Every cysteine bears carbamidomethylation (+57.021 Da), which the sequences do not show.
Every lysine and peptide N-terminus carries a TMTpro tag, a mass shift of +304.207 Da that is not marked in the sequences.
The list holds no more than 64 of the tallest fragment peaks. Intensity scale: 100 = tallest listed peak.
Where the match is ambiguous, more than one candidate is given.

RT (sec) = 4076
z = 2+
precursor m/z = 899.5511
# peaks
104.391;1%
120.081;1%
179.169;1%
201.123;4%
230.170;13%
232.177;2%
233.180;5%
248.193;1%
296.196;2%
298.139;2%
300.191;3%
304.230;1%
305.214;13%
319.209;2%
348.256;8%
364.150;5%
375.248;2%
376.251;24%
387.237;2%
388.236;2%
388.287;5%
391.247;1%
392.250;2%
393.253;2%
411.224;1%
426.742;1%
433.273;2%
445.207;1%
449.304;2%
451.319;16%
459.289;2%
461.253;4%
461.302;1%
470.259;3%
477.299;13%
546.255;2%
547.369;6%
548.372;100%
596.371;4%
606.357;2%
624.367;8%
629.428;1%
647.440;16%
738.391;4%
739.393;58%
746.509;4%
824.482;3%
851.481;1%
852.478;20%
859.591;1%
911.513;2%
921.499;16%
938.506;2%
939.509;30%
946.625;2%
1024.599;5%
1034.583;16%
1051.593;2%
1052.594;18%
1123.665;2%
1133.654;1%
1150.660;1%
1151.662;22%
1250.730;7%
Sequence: ATFDISLVVPK
Match confidence: 99%
Runners-up: none in contention
PTMs: only the fixed ones; Explained intensity: 85%; Cleavages seen: 10 of 10; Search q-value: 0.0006; Order not shown by the fragments: none
Assigned peaks:
| m/z | ion |
|---|---|
| 451.319 | y1 |
| 548.372 | y2 |
| 647.440 | y3 |
| 746.509 | y4 |
| 859.591 | y5 |
| 946.625 | y6 |
| 376.251 | b1 |
| 477.299 | b2 |
| 624.367 | b3 |
| 739.393 | b4 |
| 852.478 | b5 |
| 939.509 | b6 |
| 1052.594 | b7 |
| 1151.662 | b8 |
| 1250.730 | b9 |
| 629.428 | y3-H2O |
| 459.289 | b2-H2O |
| 606.357 | b3-H2O |
| 921.499 | b6-H2O |
| 1034.583 | b7-H2O |
| 1133.654 | b8-H2O |
| 348.256 | a1 |
| 449.304 | a2 |
| 596.371 | a3 |
| 824.482 | a5 |
| 911.513 | a6 |
| 1024.599 | a7 |
| 1123.665 | a8 |
| 201.123 | int IS |
| 296.196 | int VVP |
| 300.191 | int SLV |
| 364.150 | int TFD |
| 120.081 | imm. F |
| 305.214 | cleaved tag |

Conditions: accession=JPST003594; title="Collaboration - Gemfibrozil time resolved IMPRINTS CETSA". The sample was sourced from Homo sapiens. Experimental condition: strain: PC3; fraction: 18. Digestion of the proteins employed trypsin. How were the spectra acquired? On Q Exactive, using HCD.